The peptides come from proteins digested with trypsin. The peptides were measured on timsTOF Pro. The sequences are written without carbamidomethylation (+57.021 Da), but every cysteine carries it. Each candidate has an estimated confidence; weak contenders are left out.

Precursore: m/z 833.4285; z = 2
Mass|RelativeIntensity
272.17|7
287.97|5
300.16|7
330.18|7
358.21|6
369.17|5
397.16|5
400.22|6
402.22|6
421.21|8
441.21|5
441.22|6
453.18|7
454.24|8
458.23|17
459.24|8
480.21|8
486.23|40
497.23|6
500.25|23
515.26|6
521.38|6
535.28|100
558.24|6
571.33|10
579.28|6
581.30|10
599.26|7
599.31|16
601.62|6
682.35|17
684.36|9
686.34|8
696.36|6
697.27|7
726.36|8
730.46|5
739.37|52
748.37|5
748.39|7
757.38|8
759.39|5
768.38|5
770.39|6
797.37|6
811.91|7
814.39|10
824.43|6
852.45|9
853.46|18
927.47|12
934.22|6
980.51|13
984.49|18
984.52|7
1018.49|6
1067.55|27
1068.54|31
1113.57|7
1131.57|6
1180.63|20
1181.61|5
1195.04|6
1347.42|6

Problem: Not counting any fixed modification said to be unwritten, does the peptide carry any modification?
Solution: Nope.

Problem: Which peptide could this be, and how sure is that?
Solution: VAEWISQLGFPQYK (prob. 99%)

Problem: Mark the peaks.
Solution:
y(4): 535.28
y(6): 739.37
b(4): 486.23
y(9): 1067.55
int AEWI: 500.25
y(10): 1180.63
y(5): 682.35
b(5): 599.31
y(8): 980.51
b(7): 814.39
b(5)-18: 581.30
y(7): 852.45
b(6): 686.34
y(3)-17: 421.21
b(3): 300.16
b(9): 984.52
b(10)-18: 1113.57
b(10): 1131.57
b(7)-17: 797.37
y(12)^2+: 748.37

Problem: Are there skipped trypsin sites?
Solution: Count: 0.

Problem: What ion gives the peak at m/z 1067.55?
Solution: The ion at m/z 1067.55 is y(9), corresponding to the last 9 residues (SQLGFPQYK), charge 1+.

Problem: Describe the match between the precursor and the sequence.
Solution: -8.3 ppm, based on a calculated m/z of 833.4354.

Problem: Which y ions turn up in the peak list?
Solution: y4, y5, y6, y7, y8, y9, y10 and y12.